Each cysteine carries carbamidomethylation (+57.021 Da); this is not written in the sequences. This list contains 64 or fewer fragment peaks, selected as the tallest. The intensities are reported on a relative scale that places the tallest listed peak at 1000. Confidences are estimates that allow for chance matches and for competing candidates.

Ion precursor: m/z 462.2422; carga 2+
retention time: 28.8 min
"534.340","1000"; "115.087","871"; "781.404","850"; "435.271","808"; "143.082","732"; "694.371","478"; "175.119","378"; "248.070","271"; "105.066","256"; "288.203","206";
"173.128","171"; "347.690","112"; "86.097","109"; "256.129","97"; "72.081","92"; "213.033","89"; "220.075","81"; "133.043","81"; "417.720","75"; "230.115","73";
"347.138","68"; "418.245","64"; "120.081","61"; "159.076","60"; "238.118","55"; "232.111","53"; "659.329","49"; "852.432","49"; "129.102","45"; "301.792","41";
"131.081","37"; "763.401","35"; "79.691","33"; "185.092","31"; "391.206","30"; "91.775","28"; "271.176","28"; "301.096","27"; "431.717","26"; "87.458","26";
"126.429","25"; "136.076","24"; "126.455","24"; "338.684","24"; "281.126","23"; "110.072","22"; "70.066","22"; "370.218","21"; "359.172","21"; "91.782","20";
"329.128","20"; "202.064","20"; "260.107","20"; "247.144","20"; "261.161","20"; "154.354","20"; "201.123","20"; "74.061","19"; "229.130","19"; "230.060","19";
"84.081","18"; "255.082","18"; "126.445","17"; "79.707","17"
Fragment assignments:
72.081 → imm. V
86.097 → imm. L/I
115.087 → a2
120.081 → imm. F
131.081 → int. AS-CO
133.043 → imm. C(cam)
143.082 → b2
159.076 → int. AS
175.119 → y1
220.075 → int. SC-CO
230.060 → int. SC-H2O
230.115 → b3
232.111 → int. CV-CO
247.144 → int. VF
248.070 → int. SC
260.107 → int. CV
261.161 → int. FL
271.176 → y2-NH3
288.203 → y2
329.128 → int. SCV-H2O
347.138 → int. SCV
347.690 → y5²⁺
391.206 → y6²⁺
417.720 → y7-H2O²⁺
418.245 → y3-NH3
435.271 → y3
534.340 → y4
694.371 → y5
781.404 → y6
852.432 → y7
Rank 1: AASCVFLR
Confidence: 99%
Next best: none
Modifications: only the fixed ones; Monoisotopic mass: 922.4695 Da; Precursor mass error: +0.4 ppm; Intensity explained: 83%; From protein: Uncharacterized protein (SMACR_04870, A0A8S8ZZJ3); Location: 834-841; Measured neutral mass: 922.470 Da; Residues whose order the peaks leave open: none

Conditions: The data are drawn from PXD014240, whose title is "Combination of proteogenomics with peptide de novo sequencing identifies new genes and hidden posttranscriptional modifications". The sample analysed here came from Sordaria macrospora. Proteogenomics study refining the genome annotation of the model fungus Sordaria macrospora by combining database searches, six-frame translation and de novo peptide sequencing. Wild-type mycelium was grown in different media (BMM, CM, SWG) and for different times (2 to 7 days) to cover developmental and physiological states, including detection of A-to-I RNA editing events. Sample details: strain: R19027 (wild type); genotype: wild type; genome: PRJNA391581; material: mycelium; time: 7 days; medium: BMM liquid medium; method: trypsin digestion, pH 8. The protein sample was treated with trypsin for digestion.